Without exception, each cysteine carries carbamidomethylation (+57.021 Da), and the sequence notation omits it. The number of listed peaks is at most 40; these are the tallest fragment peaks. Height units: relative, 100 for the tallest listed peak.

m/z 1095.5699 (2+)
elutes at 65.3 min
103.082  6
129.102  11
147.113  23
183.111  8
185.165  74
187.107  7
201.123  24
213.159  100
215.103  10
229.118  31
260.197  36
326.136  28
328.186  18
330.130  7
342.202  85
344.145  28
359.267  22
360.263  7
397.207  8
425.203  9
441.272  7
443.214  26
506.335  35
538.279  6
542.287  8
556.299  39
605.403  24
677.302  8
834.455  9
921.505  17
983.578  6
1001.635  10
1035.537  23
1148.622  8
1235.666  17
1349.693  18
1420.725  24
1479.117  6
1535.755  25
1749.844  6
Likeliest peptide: IVEVDVDANSLNSNDVFVLK
Match confidence: 99%
Molecular formula: C96H156N24O34
Calculated mass: 2189.1216 Da
Precursor error: +1.7 ppm
Matched intensity: 91%
Backbone bonds with an ion: 16 of 19
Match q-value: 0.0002
Protein match: Scinderin (SCIN, Q9Y6U3)
Position in protein: 525-544
Order not shown by the fragments: I1-V2, S13-D15
Labelled peaks: 147.113: y(1) | 260.197: y(2) | 359.267: y(3) | 506.335: y(4) | 605.403: y(5) | 921.505: y(8) | 1035.537: y(9) | 1148.622: y(10) | 1235.666: y(11) | 1349.693: y(12) | 1420.725: y(13) | 1535.755: y(14) | 1749.844: y(16) | 213.159: b(2) | 342.202: b(3) | 441.272: b(4) | 556.299: b(5) | 129.102: y(1)-H2O | 538.279: b(5)-H2O | 185.165: a(2) | 183.111: internal-SL-H2O | 187.107: internal-VD-CO | 201.123: internal-SL | 215.103: internal-VD | 229.118: internal-VE | 326.136: internal-EVD-H2O | 328.186: internal-VEV | 330.130: internal-DVD | 344.145: internal-EVD | 443.214: internal-VEVD

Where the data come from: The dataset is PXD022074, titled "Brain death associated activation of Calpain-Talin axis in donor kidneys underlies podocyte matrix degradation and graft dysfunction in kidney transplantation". Biological source: Homo sapiens. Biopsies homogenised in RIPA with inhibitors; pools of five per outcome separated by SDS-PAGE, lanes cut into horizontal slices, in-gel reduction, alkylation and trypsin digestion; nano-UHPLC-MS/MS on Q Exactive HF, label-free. Conditions of this sample: run type: fraction series; material: kidney cortex biopsy, pooled; fraction: gel slice 09. Enzyme: trypsin. For these measurements the instrument was Q Exactive HF.